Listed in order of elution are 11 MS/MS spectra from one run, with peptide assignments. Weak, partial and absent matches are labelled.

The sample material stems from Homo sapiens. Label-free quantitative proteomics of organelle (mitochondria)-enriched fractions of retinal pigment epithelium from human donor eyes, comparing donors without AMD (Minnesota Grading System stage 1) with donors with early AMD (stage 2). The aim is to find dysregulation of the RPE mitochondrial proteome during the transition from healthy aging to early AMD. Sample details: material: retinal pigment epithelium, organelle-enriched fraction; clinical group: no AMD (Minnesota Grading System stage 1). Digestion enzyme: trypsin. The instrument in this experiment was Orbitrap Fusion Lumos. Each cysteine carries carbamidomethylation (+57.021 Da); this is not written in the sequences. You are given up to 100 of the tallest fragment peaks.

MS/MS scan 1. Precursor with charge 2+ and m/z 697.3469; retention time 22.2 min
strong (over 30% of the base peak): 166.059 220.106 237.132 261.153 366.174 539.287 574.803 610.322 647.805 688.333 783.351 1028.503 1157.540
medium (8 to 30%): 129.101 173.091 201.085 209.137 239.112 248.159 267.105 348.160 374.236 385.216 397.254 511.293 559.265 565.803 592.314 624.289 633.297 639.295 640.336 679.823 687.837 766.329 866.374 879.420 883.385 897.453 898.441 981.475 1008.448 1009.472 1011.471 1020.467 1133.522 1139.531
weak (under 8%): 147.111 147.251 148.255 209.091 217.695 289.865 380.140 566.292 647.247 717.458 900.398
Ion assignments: y1 = 147.111, y2 = 261.153, y3 = 374.236, y4 = 511.293, y5 = 640.336, y8 = 1028.503, y9 = 1157.540, y10²⁺ = 647.805, b2 = 237.132, b3 = 366.174, b7 = 883.385, b9 = 1133.522, b10²⁺ = 624.289, y1-H2O = 129.101, y8-NH3 = 1011.471, y9-H2O = 1139.531, y10-NH3²⁺ = 639.295, b3-H2O = 348.160, b7-NH3 = 866.374, a2 = 209.137, p-H2O²⁺ = 688.333, int(HE-CO) = 239.112, int(HE) = 267.105
Best match: VHEMEKEHLNK, confident
Formula: C59H96N18O19S; Precursor mass error: -2.0 ppm; Taxon: Homo sapiens; Measured neutral mass: 1392.679 Da

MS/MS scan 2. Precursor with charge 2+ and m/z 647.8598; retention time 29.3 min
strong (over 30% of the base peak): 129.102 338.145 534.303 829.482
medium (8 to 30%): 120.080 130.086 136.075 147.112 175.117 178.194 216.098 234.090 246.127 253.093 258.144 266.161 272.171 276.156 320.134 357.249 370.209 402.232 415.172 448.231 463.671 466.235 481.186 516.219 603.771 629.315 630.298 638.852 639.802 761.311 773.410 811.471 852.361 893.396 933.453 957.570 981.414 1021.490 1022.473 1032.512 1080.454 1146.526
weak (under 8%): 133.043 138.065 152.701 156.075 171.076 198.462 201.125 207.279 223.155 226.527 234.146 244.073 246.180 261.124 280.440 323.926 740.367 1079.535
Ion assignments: y1 = 147.112, y2 = 276.156, y7 = 829.482, y8 = 957.570, b3 = 338.145, b4 = 466.235, y1-H2O = 129.102, y1-NH3 = 130.086, y2-H2O = 258.144, y7-H2O = 811.471, b3-H2O = 320.134, b4-H2O = 448.231, p-H2O²⁺ = 638.852, F immonium = 120.080
Best match: EAHKPPVFIEK, probable
Formula: C61H95N15O16; Precursor mass error: -2.4 ppm; Taxon: Homo sapiens; Measured neutral mass: 1293.705 Da

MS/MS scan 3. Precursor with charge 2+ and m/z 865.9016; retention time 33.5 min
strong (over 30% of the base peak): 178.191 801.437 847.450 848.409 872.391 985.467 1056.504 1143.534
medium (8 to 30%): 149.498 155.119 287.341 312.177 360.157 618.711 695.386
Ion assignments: y7 = 872.391, y8 = 985.467, y9 = 1056.504, y10 = 1143.534, b3 = 360.157
Best match: VMEEVSAIHTSQEDR, probable
Formula: C70H115N21O28S; Precursor mass error: -3.2 ppm; Taxon: Homo sapiens; Measured neutral mass: 1729.789 Da

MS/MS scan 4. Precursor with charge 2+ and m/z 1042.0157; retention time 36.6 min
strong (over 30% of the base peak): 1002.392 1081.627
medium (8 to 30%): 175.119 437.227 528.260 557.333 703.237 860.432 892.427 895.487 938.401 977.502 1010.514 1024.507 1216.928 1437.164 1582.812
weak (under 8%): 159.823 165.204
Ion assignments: y1 = 175.119, y5 = 557.333, y10 = 1081.627, y16²⁺ = 892.427, b3 = 437.227, b8 = 1002.392, y16-CH4SO²⁺ = 860.432
Best match: WLHSM[+15.9949]TDDPPTTKPLTAR, probable
Formula: C91H143N25O29S; Precursor mass error: -1.7 ppm; Taxon: Homo sapiens; Measured neutral mass: 2082.017 Da

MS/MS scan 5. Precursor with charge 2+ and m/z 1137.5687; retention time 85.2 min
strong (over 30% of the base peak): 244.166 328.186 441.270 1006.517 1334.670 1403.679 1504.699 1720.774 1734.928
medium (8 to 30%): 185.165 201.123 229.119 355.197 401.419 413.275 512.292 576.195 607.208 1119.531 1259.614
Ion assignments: y2 = 244.166, y12 = 1259.614, y14 = 1403.679, y15 = 1504.699, y17 = 1720.774, b3 = 328.186, b4 = 441.270, y3-H2O = 355.197, a2 = 185.165, a4 = 413.275, int(DI-CO) = 201.123, int(DI) = 229.119
Best match: IVDIIDTTGSGDVNTATEVEPK, probable
Formula: C96H160N24O39; Precursor mass error: -2.0 ppm; Taxon: Homo sapiens; Measured neutral mass: 2273.123 Da

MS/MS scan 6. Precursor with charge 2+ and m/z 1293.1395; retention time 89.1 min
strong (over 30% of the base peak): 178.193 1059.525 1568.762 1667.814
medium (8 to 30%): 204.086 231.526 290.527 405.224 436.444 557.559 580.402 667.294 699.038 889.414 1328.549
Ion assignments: y8 = 889.414, y10 = 1059.525, y15 = 1568.762, y16 = 1667.814
Best match: TLGSGAFGQVVEATAHGLSHSQATMK, possible
Measured neutral mass: 2584.264 Da

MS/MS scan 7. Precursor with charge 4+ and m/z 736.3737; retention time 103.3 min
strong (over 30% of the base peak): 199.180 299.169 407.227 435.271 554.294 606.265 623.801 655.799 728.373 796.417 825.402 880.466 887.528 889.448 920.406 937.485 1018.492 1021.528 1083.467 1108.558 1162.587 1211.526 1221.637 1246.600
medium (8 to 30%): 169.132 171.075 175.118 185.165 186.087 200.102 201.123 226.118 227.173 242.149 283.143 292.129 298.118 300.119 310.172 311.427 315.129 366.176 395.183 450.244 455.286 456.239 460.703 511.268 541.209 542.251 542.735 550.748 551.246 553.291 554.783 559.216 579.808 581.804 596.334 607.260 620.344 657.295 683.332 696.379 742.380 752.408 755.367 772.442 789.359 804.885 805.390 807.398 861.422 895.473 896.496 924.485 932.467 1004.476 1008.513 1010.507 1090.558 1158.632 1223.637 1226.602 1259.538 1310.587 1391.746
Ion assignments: y5 = 596.334, y7 = 825.402, y8 = 924.485, y9 = 1021.528, y9²⁺ = 511.268, y10 = 1108.558, y10²⁺ = 554.783, y11 = 1221.637, y13 = 1391.746, y13²⁺ = 696.379, b3 = 366.176, b7 = 789.359, b7²⁺ = 395.183, b8 = 920.406, b8²⁺ = 460.703, b9 = 1083.467, b10 = 1211.526, b10²⁺ = 606.265, b11 = 1310.587, b11²⁺ = 655.799, b14²⁺ = 804.885, b15²⁺ = 861.422, y7-H2O = 807.398, y10-H2O = 1090.558, int(IQG) = 299.169, b14²⁺+i = 805.390
Best match: DHLHQTGMYQVIQGIISPVNDTYGKK, confident
Formula: C130H204N36O40S; Precursor mass error: -3.4 ppm; Taxon: Homo sapiens; Measured neutral mass: 2941.466 Da

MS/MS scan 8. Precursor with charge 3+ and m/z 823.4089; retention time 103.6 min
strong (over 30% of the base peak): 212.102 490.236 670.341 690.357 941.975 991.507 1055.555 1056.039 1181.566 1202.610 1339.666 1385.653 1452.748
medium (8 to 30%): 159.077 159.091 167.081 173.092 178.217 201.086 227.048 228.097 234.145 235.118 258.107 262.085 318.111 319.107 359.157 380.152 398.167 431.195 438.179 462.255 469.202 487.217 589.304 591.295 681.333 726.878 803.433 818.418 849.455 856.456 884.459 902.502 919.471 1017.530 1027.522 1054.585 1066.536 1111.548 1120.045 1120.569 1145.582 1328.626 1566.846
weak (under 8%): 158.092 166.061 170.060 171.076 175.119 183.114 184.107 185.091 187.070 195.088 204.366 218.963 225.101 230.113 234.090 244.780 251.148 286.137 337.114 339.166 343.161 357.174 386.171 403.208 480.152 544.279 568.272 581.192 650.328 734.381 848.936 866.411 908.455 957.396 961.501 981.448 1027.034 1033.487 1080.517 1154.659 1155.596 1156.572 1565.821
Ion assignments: y1 = 175.119, y4 = 403.208, y5 = 490.236, y6 = 589.304, y7 = 690.357, y8 = 803.433, y9 = 902.502, y10 = 1017.530, y11 = 1145.582, y12 = 1202.610, y13 = 1339.666, y13²⁺ = 670.341, y14 = 1452.748, y14²⁺ = 726.878, y15 = 1565.821, y16²⁺ = 848.936, y17²⁺ = 884.459, y18²⁺ = 941.975, y19²⁺ = 991.507, y20²⁺ = 1027.034, y21²⁺ = 1055.555, y22²⁺ = 1120.045, y23²⁺ = 1155.596, b2 = 159.077, b3 = 230.113, b4 = 359.157, b6 = 487.217, y1-NH3 = 158.092, y4-NH3 = 386.171, b3-H2O = 212.102, b5-H2O = 398.167, b6-H2O = 469.202, b7-H2O = 568.272, b12-H2O = 1111.548, int(TA) = 173.092, int(EG) = 187.070, int(HG) = 195.088, int(AE) = 201.086, int(LH) = 251.148, int(AEG) = 258.107, int(AVD) = 286.137, int(DAM) = 318.111, int(QDV) = 343.161, int(EGAV) = 357.174, int(DAML) = 431.195
Best match: GTAEGAVDAMLLHGQDVITVSNGGR, confident
Formula: C102H170N32O37S; Precursor mass error: -3.1 ppm; Taxon: Homo sapiens; Measured neutral mass: 2467.205 Da

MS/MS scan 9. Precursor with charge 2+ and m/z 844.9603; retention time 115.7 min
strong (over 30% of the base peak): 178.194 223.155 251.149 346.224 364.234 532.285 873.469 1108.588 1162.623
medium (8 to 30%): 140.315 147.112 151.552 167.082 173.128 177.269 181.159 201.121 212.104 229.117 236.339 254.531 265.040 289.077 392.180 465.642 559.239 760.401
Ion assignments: y1 = 147.112, y10 = 1162.623, b2 = 251.149, b3 = 364.234, b3-H2O = 346.224, a2 = 223.155, int(VT-CO) = 173.128, int(VT) = 201.121
Best match: HLLYPVTVNMLFNK, probable
Formula: C80H125N19O19S; Precursor mass error: -3.5 ppm; Taxon: Homo sapiens; Measured neutral mass: 1687.906 Da

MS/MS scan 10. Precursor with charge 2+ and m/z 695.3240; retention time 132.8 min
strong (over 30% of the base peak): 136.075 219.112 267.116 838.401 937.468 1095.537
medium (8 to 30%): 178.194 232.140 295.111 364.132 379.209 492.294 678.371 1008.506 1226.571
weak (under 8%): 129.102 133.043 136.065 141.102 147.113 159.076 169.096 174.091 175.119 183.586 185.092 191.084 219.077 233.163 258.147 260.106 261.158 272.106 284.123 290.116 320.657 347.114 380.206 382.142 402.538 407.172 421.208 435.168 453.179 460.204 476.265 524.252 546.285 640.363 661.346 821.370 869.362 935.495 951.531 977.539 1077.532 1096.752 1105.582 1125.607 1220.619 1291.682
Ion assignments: y1 = 175.119, y2 = 232.140, y3 = 379.209, y4 = 492.294, y5 = 678.371, y6 = 838.401, y7 = 937.468, y8 = 1008.506, y9 = 1095.537, y10 = 1226.571, b2 = 295.111, b3 = 382.142, b4 = 453.179, y5-NH3 = 661.346, y6-NH3 = 821.370, y9-H2O = 1077.532, b3-H2O = 364.132, b4-H2O = 435.168, a2 = 267.116, int(SA) = 159.076, int(MS-CO) = 191.084, int(MS) = 219.077, int(LF-CO) = 233.163, int(SAV) = 258.147, int(VC) = 260.106, int(LF) = 261.158, int(MSA-H2O) = 272.106, int(MSA) = 290.116, int(CW) = 347.114, int(CWL) = 460.204, C(cam) immonium = 133.043, Y immonium = 136.075
Best match: YMSAVCWLFGR, confident
Formula: C64H92N16O15S2; Precursor mass error: -2.5 ppm; Taxon: Homo sapiens; Measured neutral mass: 1388.633 Da

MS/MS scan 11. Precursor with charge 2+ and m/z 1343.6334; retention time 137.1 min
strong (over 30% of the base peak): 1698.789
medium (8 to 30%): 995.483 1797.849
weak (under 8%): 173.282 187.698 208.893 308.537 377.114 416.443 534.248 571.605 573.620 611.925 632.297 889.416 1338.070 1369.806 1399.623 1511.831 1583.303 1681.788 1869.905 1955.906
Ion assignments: y4 = 534.248, y7 = 995.483, y13 = 1698.789, y14 = 1797.849, y16 = 1955.906, b9 = 889.416, y13-NH3 = 1681.788
Best match: GILSCEASAVPMAEFQWFKEETR, possible
Measured neutral mass: 2685.252 Da